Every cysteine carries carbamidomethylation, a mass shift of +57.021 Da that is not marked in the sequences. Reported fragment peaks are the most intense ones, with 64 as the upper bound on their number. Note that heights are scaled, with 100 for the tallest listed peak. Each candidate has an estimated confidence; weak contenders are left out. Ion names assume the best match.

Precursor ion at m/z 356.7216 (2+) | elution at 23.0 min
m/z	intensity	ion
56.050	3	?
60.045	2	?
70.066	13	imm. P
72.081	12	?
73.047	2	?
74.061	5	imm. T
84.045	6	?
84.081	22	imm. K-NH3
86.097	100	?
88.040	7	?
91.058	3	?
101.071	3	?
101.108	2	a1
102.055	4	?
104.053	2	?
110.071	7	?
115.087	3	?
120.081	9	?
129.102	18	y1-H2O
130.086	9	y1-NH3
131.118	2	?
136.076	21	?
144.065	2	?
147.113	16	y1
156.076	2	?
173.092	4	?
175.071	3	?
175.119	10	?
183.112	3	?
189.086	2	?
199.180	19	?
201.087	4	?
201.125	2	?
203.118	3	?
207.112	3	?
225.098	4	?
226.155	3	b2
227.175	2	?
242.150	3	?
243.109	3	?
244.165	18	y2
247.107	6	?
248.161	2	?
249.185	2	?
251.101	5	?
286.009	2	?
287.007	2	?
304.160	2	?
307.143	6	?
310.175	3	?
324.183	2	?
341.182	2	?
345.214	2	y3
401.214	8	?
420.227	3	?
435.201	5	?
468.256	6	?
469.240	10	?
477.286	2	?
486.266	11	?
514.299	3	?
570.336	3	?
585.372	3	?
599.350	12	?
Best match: KPAATPK
Conf.: uncertain, 50%

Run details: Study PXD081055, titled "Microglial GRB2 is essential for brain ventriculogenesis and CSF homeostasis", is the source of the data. The sample was prepared from Mus musculus. Sample conditions: material: whole brain; genotype: wild type (Grb2 fl/fl control). The proteins had been digested by trypsin. Spectra were acquired by HCD fragmentation; the instrument was Q Exactive Plus.